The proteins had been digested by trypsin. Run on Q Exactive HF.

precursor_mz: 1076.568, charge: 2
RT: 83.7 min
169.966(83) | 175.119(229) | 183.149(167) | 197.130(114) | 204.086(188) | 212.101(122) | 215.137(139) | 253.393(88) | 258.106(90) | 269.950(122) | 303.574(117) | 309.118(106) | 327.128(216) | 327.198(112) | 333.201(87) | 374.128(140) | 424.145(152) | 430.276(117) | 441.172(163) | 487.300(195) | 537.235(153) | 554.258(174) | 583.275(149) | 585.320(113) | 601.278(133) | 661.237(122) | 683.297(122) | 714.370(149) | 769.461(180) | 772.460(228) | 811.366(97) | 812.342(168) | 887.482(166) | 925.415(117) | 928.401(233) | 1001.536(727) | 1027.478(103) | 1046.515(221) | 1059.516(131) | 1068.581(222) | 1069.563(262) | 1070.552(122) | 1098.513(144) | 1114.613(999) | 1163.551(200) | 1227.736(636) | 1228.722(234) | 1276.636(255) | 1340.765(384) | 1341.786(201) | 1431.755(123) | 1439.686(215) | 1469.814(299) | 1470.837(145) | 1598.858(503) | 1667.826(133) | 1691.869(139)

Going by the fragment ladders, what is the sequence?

The precursor ion at m/z 1076.568 carries charge 2+, so its neutral mass is 2151.121 Da.

y ladder, starting at 19.018 for water plus a proton, read from the C-terminus:
y1 175.119: +156.101 = R
y(n) 430.276: +255.157 = a gap (could be R + V, in either order)
y(n) 487.300: +57.024 = G
y(n) 772.460: +285.160 = a gap (could be E + R, or V + W, in either order)
y(n) 887.482: +115.022 = D
y(n) 1001.536: +114.054 = N
y(n) 1114.613: +113.077 = L/I
y(n) 1340.765: +226.152 = perhaps L/I + L/I
y(n) 1469.814: +129.049 = E
y(n) 1598.858: +129.044 = E
The whole peptide (MH+) lies 553.27 above the last y ion, matching a gap, left open

The b ladder begins at 1.007 (a proton) and is read from the N-terminus:
b2 212.101: +211.094 = a gap (could be N + P, in either order)
b3 327.128: +115.027 = D
b4 441.172: +114.044 = N
b5 554.258: +113.086 = L/I
b6 683.297: +129.039 = E
b7 812.342: +129.045 = E
b8 925.415: +113.073 = L/I

b 925.415 plus y 1114.613 differs from the neutral mass plus two protons by 113.11 = L/I

Result: <211.094>DNLEELLLND<285.160>G<255.157>R, incomplete where a mass is shown. Read L as L or I.

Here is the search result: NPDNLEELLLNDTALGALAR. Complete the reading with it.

The gap of 211.094 is NP, calculated 211.096.
The gap of 285.160 is TAL, calculated 285.169.
The gap of 255.157 is ALA, calculated 255.158.
Peptide mass: 2151.117 Da (calculated).

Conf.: confident
Annotated peaks: 175.119 = y1; 212.101 = b2; 309.118 = b3-18; 327.128 = b3; 424.145 = b4-17; 430.276 = y4; 441.172 = b4; 487.300 = y5; 537.235 = b5-17; 554.258 = b5; 683.297 = b6; 772.460 = y8; 812.342 = b7; 887.482 = y9; 925.415 = b8; 1001.536 = y10; 1114.613 = y11; 1340.765 = y13; 1469.814 = y14; 1598.858 = y15
Probably mixed in: ELSGVDLVIEAVYEDM[+15.9949]NLK (2+, m/z 1077.04): 601.278 = b6; 928.401 = y7; 1027.478 = y8; 1098.513 = y9